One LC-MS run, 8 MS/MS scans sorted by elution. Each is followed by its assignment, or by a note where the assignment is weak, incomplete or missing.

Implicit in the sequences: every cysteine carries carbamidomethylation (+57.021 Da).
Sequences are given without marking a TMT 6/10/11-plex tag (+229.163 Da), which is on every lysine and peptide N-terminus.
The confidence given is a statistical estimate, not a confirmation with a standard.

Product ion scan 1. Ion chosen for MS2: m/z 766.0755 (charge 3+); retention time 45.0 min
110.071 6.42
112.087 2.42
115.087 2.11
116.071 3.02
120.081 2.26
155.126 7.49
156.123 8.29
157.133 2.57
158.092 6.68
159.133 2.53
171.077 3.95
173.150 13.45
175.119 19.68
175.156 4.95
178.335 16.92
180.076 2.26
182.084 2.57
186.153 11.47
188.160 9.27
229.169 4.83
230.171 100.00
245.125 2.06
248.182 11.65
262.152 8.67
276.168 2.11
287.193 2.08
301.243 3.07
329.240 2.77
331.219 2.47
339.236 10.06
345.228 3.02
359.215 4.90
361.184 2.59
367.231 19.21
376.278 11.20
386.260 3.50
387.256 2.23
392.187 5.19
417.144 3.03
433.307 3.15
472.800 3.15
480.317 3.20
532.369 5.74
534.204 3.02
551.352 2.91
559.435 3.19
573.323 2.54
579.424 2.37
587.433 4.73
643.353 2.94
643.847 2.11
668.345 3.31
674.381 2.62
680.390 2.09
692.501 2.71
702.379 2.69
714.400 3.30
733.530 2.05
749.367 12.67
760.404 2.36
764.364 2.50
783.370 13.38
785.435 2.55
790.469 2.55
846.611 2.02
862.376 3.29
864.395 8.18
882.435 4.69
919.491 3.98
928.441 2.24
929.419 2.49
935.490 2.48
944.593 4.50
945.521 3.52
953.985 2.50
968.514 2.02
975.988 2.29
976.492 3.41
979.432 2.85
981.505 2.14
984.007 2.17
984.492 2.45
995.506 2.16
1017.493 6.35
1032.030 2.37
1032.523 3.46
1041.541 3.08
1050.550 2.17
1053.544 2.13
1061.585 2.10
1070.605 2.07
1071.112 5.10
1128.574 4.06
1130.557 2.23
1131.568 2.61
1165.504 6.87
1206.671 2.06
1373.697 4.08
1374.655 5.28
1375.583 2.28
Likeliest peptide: HIAEEADRKYEEVAR with a sodium ion in place of a proton (+21.982 Da); the site is not settled (0.90)
Neutral mass: 2295.205 Da
Fragment matches: 175.119 y1, 345.228 y3, 367.231 b1, 480.317 b2, 551.352 b3, 702.379 b4, 1017.493 b7, 976.492 b12++, 158.092 y1-NH3, 339.236 a1, 674.381 a4, 760.404 prec-NH3+++, 110.071 immonium H, 112.087 immonium R-NH3, 230.171 tag ion

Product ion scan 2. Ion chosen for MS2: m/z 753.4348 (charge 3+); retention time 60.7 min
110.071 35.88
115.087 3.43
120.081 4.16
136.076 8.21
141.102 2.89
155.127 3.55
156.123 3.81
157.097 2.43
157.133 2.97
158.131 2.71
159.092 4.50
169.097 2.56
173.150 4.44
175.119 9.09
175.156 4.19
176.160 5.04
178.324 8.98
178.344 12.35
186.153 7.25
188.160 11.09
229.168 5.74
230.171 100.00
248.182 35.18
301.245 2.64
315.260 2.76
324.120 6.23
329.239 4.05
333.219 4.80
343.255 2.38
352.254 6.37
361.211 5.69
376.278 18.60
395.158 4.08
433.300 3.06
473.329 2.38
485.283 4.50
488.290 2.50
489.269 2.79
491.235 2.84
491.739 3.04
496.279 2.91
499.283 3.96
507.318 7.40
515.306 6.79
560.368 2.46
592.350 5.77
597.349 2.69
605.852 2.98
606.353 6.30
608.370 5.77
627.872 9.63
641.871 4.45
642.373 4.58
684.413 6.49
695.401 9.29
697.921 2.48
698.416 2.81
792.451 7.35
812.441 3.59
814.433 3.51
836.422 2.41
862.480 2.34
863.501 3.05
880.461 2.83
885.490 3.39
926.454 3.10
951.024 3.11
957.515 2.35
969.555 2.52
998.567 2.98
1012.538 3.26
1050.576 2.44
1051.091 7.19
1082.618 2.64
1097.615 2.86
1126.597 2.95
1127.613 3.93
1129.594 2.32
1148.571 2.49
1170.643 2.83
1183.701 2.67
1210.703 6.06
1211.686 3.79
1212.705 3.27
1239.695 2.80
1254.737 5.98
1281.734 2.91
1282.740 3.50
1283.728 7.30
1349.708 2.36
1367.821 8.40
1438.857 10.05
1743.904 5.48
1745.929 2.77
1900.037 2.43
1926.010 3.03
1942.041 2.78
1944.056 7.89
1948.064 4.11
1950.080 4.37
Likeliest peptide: no peptide assigned
Neutral mass: 2257.283 Da

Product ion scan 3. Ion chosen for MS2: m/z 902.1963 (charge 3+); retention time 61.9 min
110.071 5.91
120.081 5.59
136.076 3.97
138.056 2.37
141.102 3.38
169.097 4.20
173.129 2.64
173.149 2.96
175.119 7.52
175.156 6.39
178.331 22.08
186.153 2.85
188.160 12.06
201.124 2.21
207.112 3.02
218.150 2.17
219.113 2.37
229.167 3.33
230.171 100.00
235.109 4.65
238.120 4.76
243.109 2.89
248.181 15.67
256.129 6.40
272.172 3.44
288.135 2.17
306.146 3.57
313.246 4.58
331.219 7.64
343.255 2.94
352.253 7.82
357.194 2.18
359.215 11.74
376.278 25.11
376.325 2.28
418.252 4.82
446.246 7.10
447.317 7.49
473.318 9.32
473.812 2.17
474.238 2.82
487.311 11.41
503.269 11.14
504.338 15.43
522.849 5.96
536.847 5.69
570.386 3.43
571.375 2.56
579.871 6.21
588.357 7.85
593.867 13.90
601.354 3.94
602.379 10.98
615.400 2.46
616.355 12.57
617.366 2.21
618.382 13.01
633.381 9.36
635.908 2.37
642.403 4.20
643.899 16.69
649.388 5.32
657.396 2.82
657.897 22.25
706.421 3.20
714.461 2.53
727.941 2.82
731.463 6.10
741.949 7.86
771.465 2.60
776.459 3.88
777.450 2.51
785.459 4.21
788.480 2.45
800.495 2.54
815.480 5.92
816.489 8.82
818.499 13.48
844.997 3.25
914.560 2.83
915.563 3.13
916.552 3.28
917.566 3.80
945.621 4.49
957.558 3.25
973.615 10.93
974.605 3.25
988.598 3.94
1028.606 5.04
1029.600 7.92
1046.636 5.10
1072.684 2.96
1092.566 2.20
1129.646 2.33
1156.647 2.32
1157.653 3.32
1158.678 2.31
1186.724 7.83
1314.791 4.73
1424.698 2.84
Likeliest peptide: ESGLKVNQPASFAVSLNGAK (0.99)
Mods: only the fixed ones; Mass error: +5.3 ppm; Neutral mass: 2703.567 Da; Termini: one end was not made by the enzyme; Order not fixed by the main ion series: none
Fragment matches: 376.278 y1, 447.317 y2, 504.338 y3, 618.382 y4, 731.463 y5, 818.499 y6, 917.566 y7, 988.598 y8, 359.215 b1, 446.246 b2, 503.269 b3, 616.355 b4, 973.615 b5, 487.311 b5++, 1072.684 b6, 536.847 b6++, 1186.724 b7, 593.867 b7++, 1314.791 b8, 657.897 b8++, 706.421 b9++, 741.949 b10++, 785.459 b11++, 1129.646 b18++, 601.354 y4-NH3, 800.495 y6-H2O, 649.388 b8-NH3++, 776.459 b11-H2O++, 1156.647 b19-NH3++, 331.219 a1, 418.252 a2, 588.357 a4, 945.621 a5, 238.120 internal PAS-H2O, 243.109 internal NGA, 256.129 internal PAS, 288.135 internal ASF-H2O, 306.146 internal ASF, 474.238 internal PASFA, 120.081 immonium F, 230.171 tag ion

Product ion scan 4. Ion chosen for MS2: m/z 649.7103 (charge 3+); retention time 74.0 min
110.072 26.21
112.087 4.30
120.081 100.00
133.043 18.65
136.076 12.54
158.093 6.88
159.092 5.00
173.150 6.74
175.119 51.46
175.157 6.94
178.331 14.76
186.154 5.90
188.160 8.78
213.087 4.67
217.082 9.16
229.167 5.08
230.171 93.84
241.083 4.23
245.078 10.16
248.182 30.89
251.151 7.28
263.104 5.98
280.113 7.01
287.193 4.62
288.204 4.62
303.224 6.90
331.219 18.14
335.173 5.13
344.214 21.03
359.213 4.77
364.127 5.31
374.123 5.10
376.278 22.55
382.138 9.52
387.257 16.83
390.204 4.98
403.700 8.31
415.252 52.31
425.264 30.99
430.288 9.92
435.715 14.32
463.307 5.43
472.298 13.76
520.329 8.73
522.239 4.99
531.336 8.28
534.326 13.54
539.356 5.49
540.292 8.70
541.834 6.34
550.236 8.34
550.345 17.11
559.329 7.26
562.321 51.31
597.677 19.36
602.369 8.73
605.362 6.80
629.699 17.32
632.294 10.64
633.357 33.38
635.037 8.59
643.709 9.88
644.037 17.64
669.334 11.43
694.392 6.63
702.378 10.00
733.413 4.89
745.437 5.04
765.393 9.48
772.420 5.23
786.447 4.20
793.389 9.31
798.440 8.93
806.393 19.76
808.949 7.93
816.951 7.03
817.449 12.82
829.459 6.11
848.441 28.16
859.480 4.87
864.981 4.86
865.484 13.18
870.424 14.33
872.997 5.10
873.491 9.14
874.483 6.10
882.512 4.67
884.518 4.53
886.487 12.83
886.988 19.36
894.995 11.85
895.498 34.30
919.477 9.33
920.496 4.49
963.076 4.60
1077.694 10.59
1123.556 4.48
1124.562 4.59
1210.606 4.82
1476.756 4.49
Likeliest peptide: TVTAMDVVYALKR and a sodium ion in place of a proton (+21.982 Da), position not fixed by the fragments (0.65); another sequence or form (0.35)
Neutral mass: 1946.109 Da
Fragment matches: 175.119 y1, 1077.694 y7, 539.356 y7++, 808.949 y12++, 331.219 b1, 430.288 b2, 531.336 b3, 602.369 b4, 733.413 b5, 870.424 b6, 158.093 y1-NH3, 303.224 a1, 643.709 prec-H2O+++, 644.037 prec-NH3+++, 112.087 immonium R-NH3, 136.076 immonium Y, 230.171 tag ion

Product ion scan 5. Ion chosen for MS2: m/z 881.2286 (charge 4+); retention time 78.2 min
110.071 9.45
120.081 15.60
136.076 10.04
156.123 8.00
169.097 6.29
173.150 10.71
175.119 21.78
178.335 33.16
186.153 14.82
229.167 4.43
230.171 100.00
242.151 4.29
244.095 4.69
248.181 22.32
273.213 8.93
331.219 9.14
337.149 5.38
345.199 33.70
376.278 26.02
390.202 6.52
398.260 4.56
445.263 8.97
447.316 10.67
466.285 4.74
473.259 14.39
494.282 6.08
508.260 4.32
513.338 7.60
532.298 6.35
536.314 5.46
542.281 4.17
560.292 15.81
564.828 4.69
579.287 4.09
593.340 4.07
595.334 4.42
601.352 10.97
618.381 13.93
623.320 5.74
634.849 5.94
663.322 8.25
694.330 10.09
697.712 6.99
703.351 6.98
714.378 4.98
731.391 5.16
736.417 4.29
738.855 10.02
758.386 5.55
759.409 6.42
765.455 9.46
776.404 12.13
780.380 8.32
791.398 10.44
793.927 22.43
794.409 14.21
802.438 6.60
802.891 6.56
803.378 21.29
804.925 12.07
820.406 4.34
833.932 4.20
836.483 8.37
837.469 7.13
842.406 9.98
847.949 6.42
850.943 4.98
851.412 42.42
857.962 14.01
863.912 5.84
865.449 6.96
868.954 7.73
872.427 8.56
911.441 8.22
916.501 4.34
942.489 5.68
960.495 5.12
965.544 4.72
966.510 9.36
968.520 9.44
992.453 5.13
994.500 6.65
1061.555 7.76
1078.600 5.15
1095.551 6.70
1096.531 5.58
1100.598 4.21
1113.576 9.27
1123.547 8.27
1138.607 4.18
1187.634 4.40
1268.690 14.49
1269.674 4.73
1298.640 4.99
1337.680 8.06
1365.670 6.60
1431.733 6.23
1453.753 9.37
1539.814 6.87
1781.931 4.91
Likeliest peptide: DQSPGKGTLEDQIIQANPALEAFGNAK and a sodium ion in place of a proton (+21.982 Da), position not fixed by the fragments (0.90)
Neutral mass: 3520.885 Da
Fragment matches: 376.278 y1, 447.316 y2, 618.381 y4, 765.455 y5, 836.483 y6, 1100.598 y8, 1268.690 y10, 634.849 y10++, 345.199 b1, 473.259 b2, 560.292 b3, 536.314 b6++, 564.828 b7++, 736.417 b10++, 793.927 b11++, 857.962 b12++, 601.352 y4-NH3, 1138.607 y19-NH3++, 542.281 b3-H2O, 445.263 a2, 532.298 a3, 120.081 immonium F, 230.171 tag ion

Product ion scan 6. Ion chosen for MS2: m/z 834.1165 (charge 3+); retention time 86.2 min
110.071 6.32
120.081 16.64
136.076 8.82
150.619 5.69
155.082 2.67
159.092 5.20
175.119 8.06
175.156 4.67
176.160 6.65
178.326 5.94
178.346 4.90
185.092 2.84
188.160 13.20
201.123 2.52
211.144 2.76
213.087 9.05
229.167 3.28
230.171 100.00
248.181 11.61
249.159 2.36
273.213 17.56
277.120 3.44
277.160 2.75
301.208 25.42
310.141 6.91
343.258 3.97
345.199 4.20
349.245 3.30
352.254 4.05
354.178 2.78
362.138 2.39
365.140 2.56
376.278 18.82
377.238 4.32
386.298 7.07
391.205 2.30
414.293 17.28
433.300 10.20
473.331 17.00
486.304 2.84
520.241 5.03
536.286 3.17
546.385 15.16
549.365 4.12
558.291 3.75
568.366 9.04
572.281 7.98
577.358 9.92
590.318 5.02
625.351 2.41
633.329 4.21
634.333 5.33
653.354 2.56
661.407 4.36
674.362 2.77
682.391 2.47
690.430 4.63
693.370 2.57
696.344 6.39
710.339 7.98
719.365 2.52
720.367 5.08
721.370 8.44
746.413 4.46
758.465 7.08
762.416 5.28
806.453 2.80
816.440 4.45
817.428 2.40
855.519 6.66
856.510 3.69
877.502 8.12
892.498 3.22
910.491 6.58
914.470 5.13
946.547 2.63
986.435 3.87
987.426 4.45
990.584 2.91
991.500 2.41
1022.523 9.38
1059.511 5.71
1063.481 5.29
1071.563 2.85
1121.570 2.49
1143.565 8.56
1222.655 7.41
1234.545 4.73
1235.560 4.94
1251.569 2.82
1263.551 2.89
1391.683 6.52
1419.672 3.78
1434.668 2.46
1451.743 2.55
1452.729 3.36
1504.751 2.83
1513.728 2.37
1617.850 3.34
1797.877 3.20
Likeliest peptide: ALYLSDNDFEILPPDIGK, carrying a sodium ion in place of a proton (+21.982 Da) at an undetermined site (0.90)
Neutral mass: 2499.328 Da
Fragment matches: 376.278 y1, 433.300 y2, 546.385 y3, 661.407 y4, 758.465 y5, 855.519 y6, 301.208 b1, 414.293 b2, 577.358 b3, 892.498 b6, 1143.565 b8, 1419.672 b10, 273.213 a1, 386.298 a2, 549.365 a3, 310.141 internal PPD, 120.081 immonium F, 136.076 immonium Y, 230.171 tag ion

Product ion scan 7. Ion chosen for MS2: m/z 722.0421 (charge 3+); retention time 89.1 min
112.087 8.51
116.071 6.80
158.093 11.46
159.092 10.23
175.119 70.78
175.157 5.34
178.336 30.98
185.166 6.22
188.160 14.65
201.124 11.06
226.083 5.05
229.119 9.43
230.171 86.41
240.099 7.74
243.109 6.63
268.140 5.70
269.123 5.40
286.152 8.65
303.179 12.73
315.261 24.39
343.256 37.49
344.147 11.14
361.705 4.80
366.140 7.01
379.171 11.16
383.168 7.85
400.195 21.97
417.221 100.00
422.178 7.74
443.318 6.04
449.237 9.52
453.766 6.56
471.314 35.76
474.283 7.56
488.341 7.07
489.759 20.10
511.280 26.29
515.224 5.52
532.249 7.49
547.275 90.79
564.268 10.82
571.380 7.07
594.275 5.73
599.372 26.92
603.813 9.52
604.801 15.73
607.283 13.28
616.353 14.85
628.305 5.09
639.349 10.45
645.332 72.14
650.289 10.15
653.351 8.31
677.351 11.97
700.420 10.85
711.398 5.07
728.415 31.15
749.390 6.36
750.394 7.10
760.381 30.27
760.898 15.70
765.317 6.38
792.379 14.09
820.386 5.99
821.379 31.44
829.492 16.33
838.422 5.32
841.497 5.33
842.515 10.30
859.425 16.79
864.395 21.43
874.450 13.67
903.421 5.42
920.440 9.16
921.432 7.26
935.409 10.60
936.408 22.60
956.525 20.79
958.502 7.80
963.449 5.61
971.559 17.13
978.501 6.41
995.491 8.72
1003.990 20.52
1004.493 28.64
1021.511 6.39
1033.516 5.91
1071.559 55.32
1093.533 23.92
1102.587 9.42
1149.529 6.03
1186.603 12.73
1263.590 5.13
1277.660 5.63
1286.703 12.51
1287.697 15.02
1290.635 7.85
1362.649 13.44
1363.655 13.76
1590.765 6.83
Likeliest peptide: LQQELDDLVVDLDNQR with a sodium ion in place of a proton (+21.982 Da) (unlocalised) (0.90)
Neutral mass: 2163.104 Da
Fragment matches: 175.119 y1, 303.179 y2, 417.221 y3, 532.249 y4, 645.332 y5, 859.425 y7, 958.502 y8, 1186.603 y10, 343.256 b1, 471.314 b2, 599.372 b3, 728.415 b4, 841.497 b5, 978.501 b6, 1093.533 b7, 158.093 y1-NH3, 286.152 y2-NH3, 400.195 y3-NH3, 515.224 y4-NH3, 628.305 y5-NH3, 711.398 b4-NH3, 1287.697 b9-H2O, 315.261 a1, 443.318 a2, 571.380 a3, 700.420 a4, 344.147 internal DLD, 112.087 immonium R-NH3, 230.171 tag ion

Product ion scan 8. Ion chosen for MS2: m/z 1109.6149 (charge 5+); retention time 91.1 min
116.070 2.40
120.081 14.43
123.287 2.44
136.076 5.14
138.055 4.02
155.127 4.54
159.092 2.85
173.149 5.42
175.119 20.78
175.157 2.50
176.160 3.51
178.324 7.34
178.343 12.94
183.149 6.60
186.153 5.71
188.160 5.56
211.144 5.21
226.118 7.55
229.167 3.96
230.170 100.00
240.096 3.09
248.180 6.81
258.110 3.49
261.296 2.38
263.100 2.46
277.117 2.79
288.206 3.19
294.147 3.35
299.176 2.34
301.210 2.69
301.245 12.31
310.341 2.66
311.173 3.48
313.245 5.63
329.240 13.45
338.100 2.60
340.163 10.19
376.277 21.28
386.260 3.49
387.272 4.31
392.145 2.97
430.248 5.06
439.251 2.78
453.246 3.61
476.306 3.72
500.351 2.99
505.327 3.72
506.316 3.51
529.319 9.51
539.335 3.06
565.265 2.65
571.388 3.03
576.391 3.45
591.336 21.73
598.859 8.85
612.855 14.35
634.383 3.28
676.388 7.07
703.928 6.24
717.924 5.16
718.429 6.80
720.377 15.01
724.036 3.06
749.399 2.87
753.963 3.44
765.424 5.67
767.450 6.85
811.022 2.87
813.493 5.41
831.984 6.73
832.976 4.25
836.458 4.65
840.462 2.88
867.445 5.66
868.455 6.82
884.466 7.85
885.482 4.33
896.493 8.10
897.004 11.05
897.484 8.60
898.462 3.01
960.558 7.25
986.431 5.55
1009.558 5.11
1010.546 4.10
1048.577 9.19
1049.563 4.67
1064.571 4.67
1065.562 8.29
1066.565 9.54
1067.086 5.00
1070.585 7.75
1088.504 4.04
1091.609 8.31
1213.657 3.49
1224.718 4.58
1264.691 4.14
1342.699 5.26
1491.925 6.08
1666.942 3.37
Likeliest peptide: VFDEFKPLVEEPQNLIKQNCELFEQLGEYKFQNALLVR selected as M+2 (0.55); VFDEFKPLVEEPQN[+0.9840]LIKQNCELFEQLGEYKFQNALLVR selected as M+1 (0.20); VFDEFKPLVEEPQ[+0.9840]NLIKQNCELFEQLGEYKFQNALLVR selected as M+1 (0.05); another sequence or form (0.20)
Neutral mass: 5543.038 Da (M+2 peak)
Fragment matches, assuming the first: 175.119 y1, 387.272 y3, 500.351 y4, 571.388 y5, 813.493 y7, 960.558 y8, 1666.942 y12, 1213.657 y18++, 329.240 b1, 476.306 b2, 591.336 b3, 720.377 b4, 867.445 b5, 1224.718 b6, 612.855 b6++, 717.924 b8++, 767.450 b9++, 831.984 b10++, 896.493 b11++, 1010.546 y15-NH3++, 301.245 a1, 340.163 internal PQN, 392.145 internal FDE, 453.246 internal PQNL, 749.399 internal DEFK, 120.081 immonium F, 136.076 immonium Y, 230.170 tag ion, 718.429 b8++ isotope, 868.455 b5 isotope

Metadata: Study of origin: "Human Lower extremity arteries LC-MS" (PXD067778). The sample material stems from Homo sapiens. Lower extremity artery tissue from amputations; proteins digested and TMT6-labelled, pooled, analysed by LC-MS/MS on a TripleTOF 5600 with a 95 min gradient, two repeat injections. Conditions of this sample: material: lower extremity artery. Peptides were produced with trypsin as the protease. The measurements used TripleTOF 5600 as the mass spectrometer and HCD for fragmentation.